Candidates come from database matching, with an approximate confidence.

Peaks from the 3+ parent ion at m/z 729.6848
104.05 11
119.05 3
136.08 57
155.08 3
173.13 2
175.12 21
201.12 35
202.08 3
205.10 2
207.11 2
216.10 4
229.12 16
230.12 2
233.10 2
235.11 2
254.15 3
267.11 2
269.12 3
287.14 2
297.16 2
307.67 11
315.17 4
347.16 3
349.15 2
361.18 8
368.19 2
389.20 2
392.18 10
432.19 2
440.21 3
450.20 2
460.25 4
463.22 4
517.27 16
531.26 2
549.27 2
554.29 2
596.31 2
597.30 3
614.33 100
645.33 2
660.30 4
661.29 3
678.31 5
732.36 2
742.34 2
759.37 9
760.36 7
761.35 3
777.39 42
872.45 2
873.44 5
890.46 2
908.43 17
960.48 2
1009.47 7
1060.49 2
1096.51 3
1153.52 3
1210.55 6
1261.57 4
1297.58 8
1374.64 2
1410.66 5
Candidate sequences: {"GSAHGDLDELKSSLVSETEGR": "probable, 90%"}
PTMs: none
Formula: C89H147N27O37
Precursor mass error: -5.7 ppm
Intensity explained: 27%
Cleavages seen: 7 of 20
Observed mass: 2186.033 Da
Order taken from the database: G1-A3, H4-S12, S16-T18, E19-G20
Assignments:
- 175.12: y1
- 216.10: b3
- 287.14: y5-H2O^2+
- 361.18: y3
- 389.20: y7^2+
- 660.30: y6-H2O
- 661.29: y6-NH3
- 678.31: y6
- 759.37: y7-H2O
- 760.36: y7-NH3
- 777.39: y7
- 872.45: y8-H2O
- 873.44: y8-NH3
- 890.46: y8
- 960.48: y9-NH3
- 1210.55: b12
- 1297.58: b13
- 1410.66: b14

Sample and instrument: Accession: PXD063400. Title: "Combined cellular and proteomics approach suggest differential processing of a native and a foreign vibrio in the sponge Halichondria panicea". The study compares how cells of the sponge Halichondria panicea respond to a native Vibrio isolate (Hal 281, from the sponge) and a foreign Vibrio isolate (NJ 1, from Nematostella vectensis). Whole sponges were incubated with either isolate or without added bacteria (seawater control) for 30 or 60 min, with 4 individuals per group. Dissociated sponge cell fractions were then analysed by label-free proteomics. Recorded for this sample: organism: Halichondria panicea; material: dissociated sponge cells. Proteolytic enzyme: trypsin. Acquisition: HCD on Q Exactive Plus.